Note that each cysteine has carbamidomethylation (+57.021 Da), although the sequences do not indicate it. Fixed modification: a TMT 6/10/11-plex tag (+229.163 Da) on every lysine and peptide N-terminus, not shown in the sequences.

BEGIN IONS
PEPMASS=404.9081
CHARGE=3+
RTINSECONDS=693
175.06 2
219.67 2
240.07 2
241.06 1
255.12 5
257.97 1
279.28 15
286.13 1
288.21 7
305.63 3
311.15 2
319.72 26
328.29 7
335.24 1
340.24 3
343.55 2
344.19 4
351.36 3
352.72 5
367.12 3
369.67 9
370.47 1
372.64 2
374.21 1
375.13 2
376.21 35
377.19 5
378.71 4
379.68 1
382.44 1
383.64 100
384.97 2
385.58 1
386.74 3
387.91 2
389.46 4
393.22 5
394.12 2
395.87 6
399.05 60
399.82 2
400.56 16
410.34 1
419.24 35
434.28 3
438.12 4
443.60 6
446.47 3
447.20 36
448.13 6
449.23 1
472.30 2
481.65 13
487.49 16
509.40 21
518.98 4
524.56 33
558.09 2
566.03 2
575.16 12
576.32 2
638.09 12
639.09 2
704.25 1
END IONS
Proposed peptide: HAAEQAK
Certainty: confident
PTMs: only the fixed ones
Molecular formula: C47[13C]8H91N13[15N]2O15
Theoretical neutral mass: 1211.7028 Da
Precursor error: -0.3 ppm
Bond coverage: 6 of 6
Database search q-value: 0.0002
Species: Mus musculus
Residues whose order the peaks leave open: none
Ion assignments: y1 +K (376.21); y2 +A (447.20); y3 +Q (575.16); y4^2+ +E (352.72); b1 +H (367.12); b2 +A (438.12); b3 +A (509.40); b4 +E (638.09); b4^2+ (319.72); b5^2+ +Q (383.64); b6^2+ +A (419.24); precursor-18^3+ (399.05); y1 13C (377.19); y2 13C (448.13); y3 13C (576.32); b4 13C (639.09)

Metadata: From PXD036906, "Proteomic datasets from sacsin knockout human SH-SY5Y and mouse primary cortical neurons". The analysed material came from Mus musculus. The digestion used trypsin. Method used for fragmentation: CID. Expect fragment mass errors of up to 0.5 m/z.